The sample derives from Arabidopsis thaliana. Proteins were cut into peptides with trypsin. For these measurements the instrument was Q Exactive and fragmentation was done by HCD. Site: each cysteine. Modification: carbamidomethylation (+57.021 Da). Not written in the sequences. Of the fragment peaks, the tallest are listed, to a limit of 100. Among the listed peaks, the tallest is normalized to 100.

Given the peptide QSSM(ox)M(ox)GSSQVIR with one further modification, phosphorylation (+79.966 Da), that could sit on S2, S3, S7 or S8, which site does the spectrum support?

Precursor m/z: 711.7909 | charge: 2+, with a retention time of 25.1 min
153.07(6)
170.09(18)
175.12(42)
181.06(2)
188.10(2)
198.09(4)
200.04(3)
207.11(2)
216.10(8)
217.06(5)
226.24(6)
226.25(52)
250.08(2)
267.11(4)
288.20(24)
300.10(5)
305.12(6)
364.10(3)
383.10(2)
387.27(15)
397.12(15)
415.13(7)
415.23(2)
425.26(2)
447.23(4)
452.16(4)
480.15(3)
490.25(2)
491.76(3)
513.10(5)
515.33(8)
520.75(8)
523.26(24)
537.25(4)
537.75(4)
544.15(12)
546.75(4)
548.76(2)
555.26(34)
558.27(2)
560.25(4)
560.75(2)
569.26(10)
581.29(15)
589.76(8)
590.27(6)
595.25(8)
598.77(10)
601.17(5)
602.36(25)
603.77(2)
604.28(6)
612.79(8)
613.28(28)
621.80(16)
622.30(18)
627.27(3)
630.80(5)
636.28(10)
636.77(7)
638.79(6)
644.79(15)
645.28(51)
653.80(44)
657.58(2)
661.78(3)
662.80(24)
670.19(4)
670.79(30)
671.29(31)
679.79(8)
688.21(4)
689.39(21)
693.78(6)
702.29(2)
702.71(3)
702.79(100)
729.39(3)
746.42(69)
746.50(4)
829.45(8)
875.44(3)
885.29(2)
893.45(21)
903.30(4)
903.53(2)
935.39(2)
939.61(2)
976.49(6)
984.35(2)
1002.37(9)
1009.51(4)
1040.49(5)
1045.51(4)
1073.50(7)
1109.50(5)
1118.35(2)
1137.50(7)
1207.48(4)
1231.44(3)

S3 fits b2 at 216.10 and y10 at 1207.48; the alternative, S2, fails to. Ion(s) y6 at 689.39, y7 at 746.42 and y8 at 893.45: match for S3, no match for S7. The site that agrees with y5 at 602.36, y6 at 689.39 and y7 at 746.42 is S3 and not S8. The location is S3: QSS(ph)M(ox)M(ox)GSSQVIR.

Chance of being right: 0.99
Assignments: [(702.79, "precursor-H2O++"), (746.42, "y7"), (175.12, "y1"), (555.26, "y10-H3PO4++"), (602.36, "y5"), (288.20, "y2"), (662.80, "precursor-H3PO4++"), (689.39, "y6"), (893.45, "y8"), (387.27, "y3"), (598.77, "y11-H3PO4++"), (829.45, "y8-CH4SO"), (515.33, "y4"), (520.75, "y9++"), (216.10, "b2"), (679.79, "precursor-CH4SO++"), (976.49, "y9-CH4SO"), (1040.49, "y9"), (1109.50, "y10-H3PO4"), (513.10, "b4-NH3"), (1207.48, "y10"), (670.19, "b6-CH4SO"), (447.23, "y8++"), (198.09, "b2-H2O"), (729.39, "y7-NH3"), (875.44, "y8-H2O"), (1231.44, "b11-NH3"), (188.10, "a2"), (415.23, "y8-CH4SO++"), (1118.35, "b10-NH3"), (383.10, "b3")]